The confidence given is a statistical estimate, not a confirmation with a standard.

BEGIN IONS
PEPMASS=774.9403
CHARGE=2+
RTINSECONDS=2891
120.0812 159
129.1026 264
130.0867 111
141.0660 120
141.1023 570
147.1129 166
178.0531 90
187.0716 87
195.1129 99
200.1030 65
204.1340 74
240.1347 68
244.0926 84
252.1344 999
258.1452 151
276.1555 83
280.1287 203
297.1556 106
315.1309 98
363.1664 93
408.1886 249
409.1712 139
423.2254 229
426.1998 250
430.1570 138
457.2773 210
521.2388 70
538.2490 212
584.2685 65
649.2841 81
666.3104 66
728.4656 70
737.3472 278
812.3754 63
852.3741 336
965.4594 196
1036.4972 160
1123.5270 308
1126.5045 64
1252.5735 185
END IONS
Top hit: [+26.0157]-TKNNPVLIGEPGVGK 0.30
Neutral mass: 1547.866 Da
Explained peaks: {"129.1026": "y1-H2O+", "457.2773": "y5+", "147.1129": "y1+", "130.0867": "y1-NH3+", "204.1340": "y2+"}

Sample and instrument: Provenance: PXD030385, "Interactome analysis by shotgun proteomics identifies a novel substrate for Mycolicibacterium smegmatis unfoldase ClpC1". Biological source: Mycolicibacterium smegmatis MC2 155. Sample details: strain: MC2155; treatment: anti-FLAG co-immunoprecipitation. The proteins underwent trypsin digestion. Measurements were performed with Q Exactive as the instrument.